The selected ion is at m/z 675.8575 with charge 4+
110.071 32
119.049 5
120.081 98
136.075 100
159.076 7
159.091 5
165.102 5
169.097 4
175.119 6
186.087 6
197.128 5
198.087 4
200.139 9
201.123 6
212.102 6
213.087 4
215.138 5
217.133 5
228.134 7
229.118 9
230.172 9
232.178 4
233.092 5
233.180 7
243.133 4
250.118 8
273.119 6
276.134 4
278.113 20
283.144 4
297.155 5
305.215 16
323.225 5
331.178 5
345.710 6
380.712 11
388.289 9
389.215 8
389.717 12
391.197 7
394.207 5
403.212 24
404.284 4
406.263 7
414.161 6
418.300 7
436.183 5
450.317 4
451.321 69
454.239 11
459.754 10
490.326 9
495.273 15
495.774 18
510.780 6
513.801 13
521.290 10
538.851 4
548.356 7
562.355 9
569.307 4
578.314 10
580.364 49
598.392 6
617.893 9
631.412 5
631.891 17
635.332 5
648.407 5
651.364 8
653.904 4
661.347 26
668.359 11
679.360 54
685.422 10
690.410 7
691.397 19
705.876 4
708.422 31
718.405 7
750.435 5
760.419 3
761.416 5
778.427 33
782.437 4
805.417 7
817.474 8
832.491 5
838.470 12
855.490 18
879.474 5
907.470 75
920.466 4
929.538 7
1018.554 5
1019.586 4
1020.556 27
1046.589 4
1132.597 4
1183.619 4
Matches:
1. [+304.2071]-TDGTVEIYNLSANYFQEK[+304.2071] (confidence 99%)
Modified residues: a TMTpro tag on the N-terminus and a TMTpro tag on K18 | Elemental formula: C109[13C]14H188N24[15N]4O39 | Error: +2.6 ppm | Cleavages seen: 14 of 17 | Species: Homo sapiens
Fragment assignments: 120.08 immonium F | 136.08 immonium Y | 159.08 int. GT | 186.09 int. AN | 200.14 int. NL-28 | 201.12 int. TV | 215.14 int. EI-28 | 228.13 int. NL | 229.12 int. VE | 243.13 int. EI | 250.12 int. YN-28 | 273.12 int. SAN | 276.13 int. FQ | 278.11 int. YN | 305.22 tag ion | 345.71 y3-18^2+ | 391.20 int. IYN | 406.26 b1 | 436.18 int. SANY | 451.32 y1 | 521.29 b2 | 562.36 y2-18 | 578.31 b3 | 580.36 y2 | 651.36 a4 | 661.35 b4-18 | 679.36 b4 | 690.41 y3-18 | 691.40 y3-17 | 708.42 y3 | 750.44 a5 | 760.42 b5-18 | 778.43 b5 | 838.47 y4-17 | 855.49 y4 | 879.47 a6 | 907.47 b6 | 1018.55 y5 | 1020.56 b7 | 1132.60 y6 | 1183.62 b8

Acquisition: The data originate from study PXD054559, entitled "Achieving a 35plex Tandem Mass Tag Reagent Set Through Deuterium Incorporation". The sample derives from Homo sapiens. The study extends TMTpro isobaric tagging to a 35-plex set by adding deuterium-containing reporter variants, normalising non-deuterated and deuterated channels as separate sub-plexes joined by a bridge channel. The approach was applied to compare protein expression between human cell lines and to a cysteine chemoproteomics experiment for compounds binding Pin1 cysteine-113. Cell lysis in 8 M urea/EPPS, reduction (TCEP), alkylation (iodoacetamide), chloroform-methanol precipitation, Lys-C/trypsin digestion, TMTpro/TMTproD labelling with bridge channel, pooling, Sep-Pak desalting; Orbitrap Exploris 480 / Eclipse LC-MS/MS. Recorded for this sample: material: cells. The proteins were cleaved with trypsin. The peptide ions were fragmented by HCD.